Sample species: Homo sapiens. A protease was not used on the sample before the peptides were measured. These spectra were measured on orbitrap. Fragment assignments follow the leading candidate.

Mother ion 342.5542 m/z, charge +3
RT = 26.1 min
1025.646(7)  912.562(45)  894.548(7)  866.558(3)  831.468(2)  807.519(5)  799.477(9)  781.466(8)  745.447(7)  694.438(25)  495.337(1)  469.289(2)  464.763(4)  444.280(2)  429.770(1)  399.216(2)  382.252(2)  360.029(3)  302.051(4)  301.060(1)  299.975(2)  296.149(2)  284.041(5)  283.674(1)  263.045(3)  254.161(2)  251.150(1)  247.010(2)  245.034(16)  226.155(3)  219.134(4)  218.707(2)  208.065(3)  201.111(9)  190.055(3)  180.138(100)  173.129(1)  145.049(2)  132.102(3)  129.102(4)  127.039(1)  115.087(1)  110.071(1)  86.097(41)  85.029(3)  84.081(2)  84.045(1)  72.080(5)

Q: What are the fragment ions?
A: y1 +L at 132.102; y2 +S at 219.134; y4 +PK at 444.280; y8 at 912.562; b4 at 495.337; b7 +SPK at 807.519; b8 +S at 894.548; a8 at 866.558; prec at 1025.646; int. PRK at 382.252; int. PRKS at 469.289; int. PRKSPK at 694.438; Imm-K-NH3 at 84.081; Imm-L/I at 86.097

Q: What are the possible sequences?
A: LPRKSPKSL
Est. probability: 90%

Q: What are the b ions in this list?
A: b4, b7 and b8.

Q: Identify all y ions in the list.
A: y1, y2, y4 and y8.